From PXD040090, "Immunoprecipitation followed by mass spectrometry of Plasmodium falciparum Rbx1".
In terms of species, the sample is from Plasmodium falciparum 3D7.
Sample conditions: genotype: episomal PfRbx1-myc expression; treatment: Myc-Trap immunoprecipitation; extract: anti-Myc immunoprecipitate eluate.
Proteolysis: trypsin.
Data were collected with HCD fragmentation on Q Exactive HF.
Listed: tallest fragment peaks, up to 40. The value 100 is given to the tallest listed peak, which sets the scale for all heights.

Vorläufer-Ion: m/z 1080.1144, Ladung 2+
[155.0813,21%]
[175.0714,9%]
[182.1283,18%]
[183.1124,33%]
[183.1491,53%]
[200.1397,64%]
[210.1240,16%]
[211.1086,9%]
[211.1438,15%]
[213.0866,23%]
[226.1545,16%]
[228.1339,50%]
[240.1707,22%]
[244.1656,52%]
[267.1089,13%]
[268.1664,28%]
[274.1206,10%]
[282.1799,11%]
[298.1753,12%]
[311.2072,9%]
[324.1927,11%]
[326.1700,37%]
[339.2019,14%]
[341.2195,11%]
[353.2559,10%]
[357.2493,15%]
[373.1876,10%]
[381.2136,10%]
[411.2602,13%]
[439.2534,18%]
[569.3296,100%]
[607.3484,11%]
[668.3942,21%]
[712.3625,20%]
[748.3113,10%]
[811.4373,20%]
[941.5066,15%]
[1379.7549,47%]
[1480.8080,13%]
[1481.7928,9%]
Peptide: QVIGPIATPDLIC[Propionamide]VVPDLPK [possible, 40%]
Ion assignments:
ion	m/z
int. GP	155.08
int. PI-CO	183.15
a2	200.14
b2-H2O	210.12
b2-NH3	211.11
int. PI	211.14
int. PD	213.09
y2-H2O	226.15
b2	228.13
y2	244.17
int. IGP	268.17
int. C[Propionamide]V	274.12
int. PIA	282.18
b3-NH3	324.19
int. PDL	326.17
int. GPIA	339.20
b3	341.22
y3	357.25
int. C[Propionamide]VV	373.19
b4-NH3	381.21
int. PDLI	439.25
y5	569.33
y6	668.39
y8	941.51
y12	1379.75
y13	1480.81